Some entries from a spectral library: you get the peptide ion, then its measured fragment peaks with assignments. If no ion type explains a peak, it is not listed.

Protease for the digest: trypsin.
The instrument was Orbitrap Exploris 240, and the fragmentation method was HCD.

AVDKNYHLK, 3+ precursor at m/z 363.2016
-----
Masse 110.071 Int. 62 Imm-H
Masse 129.102 Int. 82 y1-H2O
Masse 130.086 Int. 28 y1-NH3
Masse 136.076 Int. 22 Imm-Y
Masse 143.118 Int. 54 a2
Masse 147.113 Int. 100 y1
Masse 171.113 Int. 11 b2
Masse 223.155 Int. 7 int. HL-CO
Masse 242.186 Int. 5 y2-H2O
Masse 251.150 Int. 11 int. HL
Masse 260.197 Int. 16 y2
Masse 393.220 Int. 6 y6-NH3++
Masse 397.256 Int. 8 y3
Masse 401.733 Int. 13 y6++
Masse 450.734 Int. 7 y7-NH3++
Masse 459.245 Int. 19 y7++
Masse 508.780 Int. 12 y8++
Masse 674.362 Int. 19 y5
-----
Conf.: 0.99

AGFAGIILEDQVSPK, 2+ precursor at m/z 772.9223
-----
Masse 120.081 Int. 81 Imm-F
Masse 129.102 Int. 16 y1-H2O
Masse 147.113 Int. 14 y1
Masse 242.150 Int. 13 int. AGI
Masse 244.166 Int. 18 y2
Masse 276.135 Int. 51 b3
Masse 331.198 Int. 30 y3
Masse 376.198 Int. 23 a5
Masse 404.193 Int. 39 b5
Masse 489.283 Int. 34 a6
Masse 517.277 Int. 25 b6
Masse 673.353 Int. 13 y6
Masse 802.396 Int. 33 y7
Masse 915.479 Int. 69 y8
Masse 1028.563 Int. 100 y9
Masse 1141.649 Int. 17 y10
Masse 1198.669 Int. 48 y11
Masse 1269.711 Int. 13 y12
-----
Conf.: 0.99

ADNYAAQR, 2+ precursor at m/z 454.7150
-----
Masse 101.071 Int. 18 Imm-Q
Masse 112.087 Int. 22 Imm-R-NH3
Masse 136.076 Int. 83 Imm-Y
Masse 158.093 Int. 17 y1-NH3
Masse 159.077 Int. 20 a2
Masse 175.119 Int. 100 y1
Masse 187.072 Int. 17 b2
Masse 303.177 Int. 16 y2
Masse 374.216 Int. 27 y3
Masse 445.253 Int. 48 y4
Masse 608.315 Int. 28 y5
Masse 722.357 Int. 12 y6
Masse 820.356 Int. 12 y7-NH3
-----
Conf.: 0.99

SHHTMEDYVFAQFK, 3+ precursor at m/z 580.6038
-----
Masse 101.071 Int. 19 Imm-Q
Masse 102.055 Int. 16 Imm-E
Masse 104.053 Int. 19 Imm-M
Masse 110.072 Int. 23 Imm-H
Masse 120.081 Int. 100 Imm-F
Masse 129.102 Int. 19 y1-H2O
Masse 136.076 Int. 97 Imm-Y
Masse 147.113 Int. 17 y1
Masse 219.113 Int. 10 int. FA
Masse 294.182 Int. 22 y2
Masse 320.677 Int. 8 y5++
Masse 347.172 Int. 16 int. FAQ
Masse 405.212 Int. 10 y3-NH3
Masse 419.665 Int. 11 b7++
Masse 422.241 Int. 11 y3
Masse 493.278 Int. 34 y4
Masse 640.346 Int. 96 y5
Masse 739.415 Int. 24 y6
Masse 838.322 Int. 37 b7
Masse 973.391 Int. 10 a8
Masse 1001.387 Int. 44 b8
Masse 1100.455 Int. 8 b9
-----
Conf.: 0.90

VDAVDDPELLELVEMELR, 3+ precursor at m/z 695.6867
-----
Masse 102.055 Int. 41 Imm-E
Masse 104.053 Int. 46 Imm-M
Masse 175.119 Int. 54 y1
Masse 215.103 Int. 43 b2
Masse 286.140 Int. 67 b3
Masse 288.204 Int. 19 y2
Masse 548.289 Int. 34 y4
Masse 615.264 Int. 20 b6
Masse 677.325 Int. 85 y5
Masse 776.396 Int. 100 y6
Masse 841.362 Int. 29 b8
Masse 889.481 Int. 59 y7
Masse 954.440 Int. 20 b9
Masse 1018.526 Int. 45 y8
Masse 1131.617 Int. 25 y9
-----
Conf.: 0.99

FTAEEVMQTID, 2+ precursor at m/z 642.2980
-----
Masse 101.071 Int. 38 Imm-Q
Masse 102.055 Int. 11 Imm-E
Masse 104.053 Int. 44 Imm-M
Masse 120.081 Int. 100 Imm-F
Masse 134.045 Int. 12 y1
Masse 221.129 Int. 38 a2
Masse 229.118 Int. 11 y2-H2O
Masse 231.113 Int. 14 b2-H2O
Masse 247.129 Int. 36 y2
Masse 249.124 Int. 37 b2
Masse 302.152 Int. 14 b3-H2O
Masse 343.144 Int. 24 int. MQT-H2O
Masse 361.155 Int. 15 int. MQT
Masse 429.198 Int. 12 int. AEEV
Masse 458.229 Int. 14 y4-H2O
Masse 649.318 Int. 15 a6
Masse 659.305 Int. 23 b6-H2O
Masse 677.316 Int. 58 b6
Masse 790.344 Int. 14 b7-H2O
Masse 808.355 Int. 25 b7
Masse 936.411 Int. 11 b8
Masse 1019.449 Int. 19 b9-H2O
-----
Conf.: 0.99